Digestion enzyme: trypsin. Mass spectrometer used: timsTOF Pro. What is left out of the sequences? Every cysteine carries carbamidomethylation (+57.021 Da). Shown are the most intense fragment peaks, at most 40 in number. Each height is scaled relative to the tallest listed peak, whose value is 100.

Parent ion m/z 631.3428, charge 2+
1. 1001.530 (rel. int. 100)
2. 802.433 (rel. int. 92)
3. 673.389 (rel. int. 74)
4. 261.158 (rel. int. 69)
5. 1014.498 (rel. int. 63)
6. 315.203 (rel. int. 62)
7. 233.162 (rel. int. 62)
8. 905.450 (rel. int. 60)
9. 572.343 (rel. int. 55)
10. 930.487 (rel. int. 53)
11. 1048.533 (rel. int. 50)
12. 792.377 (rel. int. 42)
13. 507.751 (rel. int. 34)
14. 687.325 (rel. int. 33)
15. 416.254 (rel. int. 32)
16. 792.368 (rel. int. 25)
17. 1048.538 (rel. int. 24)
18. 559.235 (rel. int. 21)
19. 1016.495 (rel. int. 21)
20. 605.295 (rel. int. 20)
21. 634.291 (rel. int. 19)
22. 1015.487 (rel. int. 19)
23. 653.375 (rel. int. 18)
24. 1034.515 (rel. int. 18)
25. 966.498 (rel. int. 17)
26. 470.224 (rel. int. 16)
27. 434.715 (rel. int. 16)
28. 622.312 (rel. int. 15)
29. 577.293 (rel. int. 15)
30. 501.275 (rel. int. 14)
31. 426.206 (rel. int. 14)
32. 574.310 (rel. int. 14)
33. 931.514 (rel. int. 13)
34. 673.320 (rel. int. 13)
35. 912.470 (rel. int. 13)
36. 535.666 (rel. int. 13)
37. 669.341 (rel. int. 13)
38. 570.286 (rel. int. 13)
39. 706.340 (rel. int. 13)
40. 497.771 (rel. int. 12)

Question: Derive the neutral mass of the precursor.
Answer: Multiplying (m/z − 1.00728) by 2 gives a neutral mass of 1260.671 Da.

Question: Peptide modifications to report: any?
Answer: No reportable modification.

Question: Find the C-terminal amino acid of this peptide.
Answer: It is lysine (K).

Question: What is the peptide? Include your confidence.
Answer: LFAQETGVTPAK
Confidence: 99%

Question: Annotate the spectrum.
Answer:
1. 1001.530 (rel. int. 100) y10
2. 802.433 (rel. int. 92) y8
3. 673.389 (rel. int. 74) y7
4. 261.158 (rel. int. 69) b2
5. 1014.498 (rel. int. 63) ?
6. 315.203 (rel. int. 62) y3
7. 233.162 (rel. int. 62) a2
8. 905.450 (rel. int. 60) ?
9. 572.343 (rel. int. 55) y6
10. 930.487 (rel. int. 53) y9
11. 1048.533 (rel. int. 50) ?
12. 792.377 (rel. int. 42) ?
13. 507.751 (rel. int. 34) ?
14. 687.325 (rel. int. 33) ?
15. 416.254 (rel. int. 32) y4
16. 792.368 (rel. int. 25) ?
17. 1048.538 (rel. int. 24) ?
18. 559.235 (rel. int. 21) ?
19. 1016.495 (rel. int. 21) ?
20. 605.295 (rel. int. 20) ?
21. 634.291 (rel. int. 19) ?
22. 1015.487 (rel. int. 19) ?
23. 653.375 (rel. int. 18) ?
24. 1034.515 (rel. int. 18) ?
25. 966.498 (rel. int. 17) ?
26. 470.224 (rel. int. 16) ?
27. 434.715 (rel. int. 16) ?
28. 622.312 (rel. int. 15) ?
29. 577.293 (rel. int. 15) ?
30. 501.275 (rel. int. 14) y10²⁺
31. 426.206 (rel. int. 14) ?
32. 574.310 (rel. int. 14) ?
33. 931.514 (rel. int. 13) ?
34. 673.320 (rel. int. 13) b6-NH3
35. 912.470 (rel. int. 13) y9-H2O
36. 535.666 (rel. int. 13) ?
37. 669.341 (rel. int. 13) ?
38. 570.286 (rel. int. 13) ?
39. 706.340 (rel. int. 13) ?
40. 497.771 (rel. int. 12) ?

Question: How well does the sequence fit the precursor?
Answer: The deviation from the calculated m/z of 631.3430 is -0.3 ppm.

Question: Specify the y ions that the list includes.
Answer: y3, y4, y6, y7, y8, y9 and y10.

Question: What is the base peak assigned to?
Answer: m/z: 1001.530 | Ion: y10 | Description: the last 10 residues (AQETGVTPAK), charge 1+

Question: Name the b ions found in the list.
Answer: b2.